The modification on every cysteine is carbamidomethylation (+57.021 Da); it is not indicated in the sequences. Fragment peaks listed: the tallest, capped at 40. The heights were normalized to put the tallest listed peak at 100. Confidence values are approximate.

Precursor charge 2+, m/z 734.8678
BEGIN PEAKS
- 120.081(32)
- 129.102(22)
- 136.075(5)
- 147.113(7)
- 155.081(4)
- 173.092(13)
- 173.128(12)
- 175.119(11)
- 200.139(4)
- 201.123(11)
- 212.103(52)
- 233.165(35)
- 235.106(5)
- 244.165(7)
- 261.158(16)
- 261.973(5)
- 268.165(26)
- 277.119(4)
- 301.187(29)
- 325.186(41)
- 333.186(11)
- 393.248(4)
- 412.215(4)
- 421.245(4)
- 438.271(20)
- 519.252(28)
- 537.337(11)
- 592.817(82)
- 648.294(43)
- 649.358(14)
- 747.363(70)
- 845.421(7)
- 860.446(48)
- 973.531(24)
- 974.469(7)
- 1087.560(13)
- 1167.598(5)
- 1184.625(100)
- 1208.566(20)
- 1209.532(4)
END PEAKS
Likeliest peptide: LFSFESSLQEPGK [probable, 90%]
PTMs: none
Error: -2.4 ppm
Stretches of unproven order: L1-F2, S3-F4, S6-E10, P11-G12
Fragment ions:
  147.113 y(1) +K
  301.187 y(3) +PG
  845.421 y(8)
  974.469 y(9) +E
  1208.566 y(11) +SF
  261.158 b(2) +LF
  129.102 y(1)-H2O
  412.215 y(4)-H2O
  233.165 a(2)
  120.081 immonium F

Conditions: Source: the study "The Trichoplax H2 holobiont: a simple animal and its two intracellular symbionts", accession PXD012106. Species sampled: Trichoplax sp. H2. The sample: material: whole animals. The protein sample was treated with trypsin for digestion. The spectra come from Q Exactive, and fragmentation was by HCD.